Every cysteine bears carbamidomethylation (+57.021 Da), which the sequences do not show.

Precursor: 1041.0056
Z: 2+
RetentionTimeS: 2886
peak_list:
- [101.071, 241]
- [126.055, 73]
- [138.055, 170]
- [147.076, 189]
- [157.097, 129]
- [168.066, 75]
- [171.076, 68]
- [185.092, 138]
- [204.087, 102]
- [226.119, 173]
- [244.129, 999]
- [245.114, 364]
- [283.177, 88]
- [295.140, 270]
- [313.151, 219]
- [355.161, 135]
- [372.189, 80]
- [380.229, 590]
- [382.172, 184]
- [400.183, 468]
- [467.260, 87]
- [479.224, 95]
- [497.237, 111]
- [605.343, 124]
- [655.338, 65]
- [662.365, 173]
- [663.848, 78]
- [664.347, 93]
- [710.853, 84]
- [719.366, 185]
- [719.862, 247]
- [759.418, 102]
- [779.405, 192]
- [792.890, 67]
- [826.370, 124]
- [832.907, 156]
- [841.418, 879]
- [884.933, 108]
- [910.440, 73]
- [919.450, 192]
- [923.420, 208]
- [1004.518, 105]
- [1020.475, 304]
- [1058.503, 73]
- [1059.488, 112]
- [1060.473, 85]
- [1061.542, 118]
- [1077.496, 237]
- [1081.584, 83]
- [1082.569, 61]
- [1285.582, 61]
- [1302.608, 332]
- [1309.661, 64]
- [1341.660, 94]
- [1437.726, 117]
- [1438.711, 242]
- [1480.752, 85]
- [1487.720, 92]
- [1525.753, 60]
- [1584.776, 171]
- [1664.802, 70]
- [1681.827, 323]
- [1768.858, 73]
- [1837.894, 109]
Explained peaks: y_2 244.129, y_17^2 841.418, PPGK internal 380.229, b_4 400.183, y_13 1302.608, y_17 1681.827, y_10 1020.475, b_3-H2O 295.140, Imm-Q 101.071, y_11 1077.496, b_3 313.151, y_9 923.420, b_19^2 919.450, b_8 779.405, y_1 147.076, b_4-H2O 382.172, y_2-H2O 226.119, y_16 1584.776, y_17-NH3^2 832.907, b_2 185.092, y_3-NH3 355.161, a_2 157.097, PPGKPQ internal 605.343, y_8 826.370, b_11 1061.542, b_5 497.237, b_19 1837.894, y_18^2 884.933, b_10 1004.518, b_5-H2O 479.224, y_15 1487.720, PGK internal 283.177, b_15 1480.752, y_11-NH3 1060.473, y_3 372.189, b_19-H2O^2 910.440, y_18 1768.858, y_17-NH3 1664.802, y_16^2 792.890, y_13-NH3 1285.582
Proposed sequence: SPQSPPGKPQGPPPQGGN(+0.98)QPQ
Probability correct: 90%
Close rivals: SPQSPPGKPQGPPPQ(+0.98)GGNQPQ, 5%
Mods: deamidation on N18
Calculated mass: 2079.9974 Da
Explained intensity: 75%
Stretches of unproven order: S1-P2, G7-K8, P9-Q10, P14-Q15, G16-N18

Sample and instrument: Taxon: Homo sapiens. Sample details: material: stimulated saliva; extract: LysC and trypsin digest; method: nano-LC C18 reversed phase, Q Exactive HF, top12 DDA HCD. For these spectra the fragmentation method was HCD.